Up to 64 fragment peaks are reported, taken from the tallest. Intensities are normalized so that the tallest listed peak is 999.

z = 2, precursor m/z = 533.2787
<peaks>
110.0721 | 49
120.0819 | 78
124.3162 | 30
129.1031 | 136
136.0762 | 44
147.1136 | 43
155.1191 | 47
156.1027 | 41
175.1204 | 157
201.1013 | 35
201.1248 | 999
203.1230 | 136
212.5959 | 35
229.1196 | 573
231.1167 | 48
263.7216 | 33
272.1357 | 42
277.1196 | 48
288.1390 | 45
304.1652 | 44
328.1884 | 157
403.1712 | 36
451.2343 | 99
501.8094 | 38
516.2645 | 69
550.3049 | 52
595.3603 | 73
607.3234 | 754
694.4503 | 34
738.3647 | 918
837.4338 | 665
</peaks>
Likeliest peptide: DIVMGVFER
Confidence: 0.99
Modifications: none
Calculated mass: 1064.5325 Da
Bonds covered: 7 of 8
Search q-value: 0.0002
Neutral mass: 1064.543 Da
Residues whose order the peaks leave open: D1-I2
Fragment annotation:
201.1248,a2
738.3647,y6
607.3234,y5
837.4338,y7
229.1196,b2
328.1884,b3
175.1204,y1
203.1230,int. VM-CO
451.2343,y3
120.0819,Imm-F
550.3049,y4
277.1196,int. FE
231.1167,int. VM
288.1390,int. VMG
304.1652,y2

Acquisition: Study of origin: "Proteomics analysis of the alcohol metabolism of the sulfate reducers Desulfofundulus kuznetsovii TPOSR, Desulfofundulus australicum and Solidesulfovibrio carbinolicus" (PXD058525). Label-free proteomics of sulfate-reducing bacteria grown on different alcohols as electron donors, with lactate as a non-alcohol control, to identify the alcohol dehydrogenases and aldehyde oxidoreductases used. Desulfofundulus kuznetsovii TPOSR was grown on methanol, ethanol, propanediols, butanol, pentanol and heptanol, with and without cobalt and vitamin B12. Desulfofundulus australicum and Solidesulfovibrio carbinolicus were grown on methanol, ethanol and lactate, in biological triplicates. The digest was prepared with trypsin. For these measurements the instrument was Orbitrap Exploris 480 and fragmentation was done by HCD.